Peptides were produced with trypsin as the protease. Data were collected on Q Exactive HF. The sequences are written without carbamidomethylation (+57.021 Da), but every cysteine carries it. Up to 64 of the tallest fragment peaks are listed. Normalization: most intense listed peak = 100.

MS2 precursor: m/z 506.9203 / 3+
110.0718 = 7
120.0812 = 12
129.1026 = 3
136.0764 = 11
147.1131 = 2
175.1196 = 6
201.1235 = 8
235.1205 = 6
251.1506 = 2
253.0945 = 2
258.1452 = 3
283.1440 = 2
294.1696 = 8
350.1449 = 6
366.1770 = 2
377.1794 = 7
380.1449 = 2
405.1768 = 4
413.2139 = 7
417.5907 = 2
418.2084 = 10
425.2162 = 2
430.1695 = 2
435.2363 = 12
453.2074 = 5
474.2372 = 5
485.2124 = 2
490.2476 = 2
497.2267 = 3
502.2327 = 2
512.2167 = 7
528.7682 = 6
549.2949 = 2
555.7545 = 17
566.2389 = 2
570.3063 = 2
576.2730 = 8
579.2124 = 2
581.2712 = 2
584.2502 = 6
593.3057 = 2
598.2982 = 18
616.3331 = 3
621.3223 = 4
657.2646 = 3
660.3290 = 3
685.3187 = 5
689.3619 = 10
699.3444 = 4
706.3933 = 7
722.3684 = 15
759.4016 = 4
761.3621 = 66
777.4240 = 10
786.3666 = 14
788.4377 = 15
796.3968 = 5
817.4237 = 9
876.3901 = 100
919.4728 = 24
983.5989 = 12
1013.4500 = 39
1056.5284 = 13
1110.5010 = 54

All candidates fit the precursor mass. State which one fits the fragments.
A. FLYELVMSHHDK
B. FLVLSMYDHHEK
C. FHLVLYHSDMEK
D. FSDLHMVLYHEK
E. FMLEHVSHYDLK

The peptide is FSDLHMVLYHEK (D).

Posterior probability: 0.99
Peaks accounted for: {"imm. H": 110.0718, "imm. F": 120.0812, "y(1)-H2O": 129.1026, "imm. Y": 136.0764, "y(1)": 147.1131, "y(2)-H2O": 258.1452, "y(3)": 413.2139, "y(8)++": 528.7682, "y(4)": 576.2730, "y(5)": 689.3619, "y(6)": 788.4377, "y(7)": 919.4728, "y(8)": 1056.5284}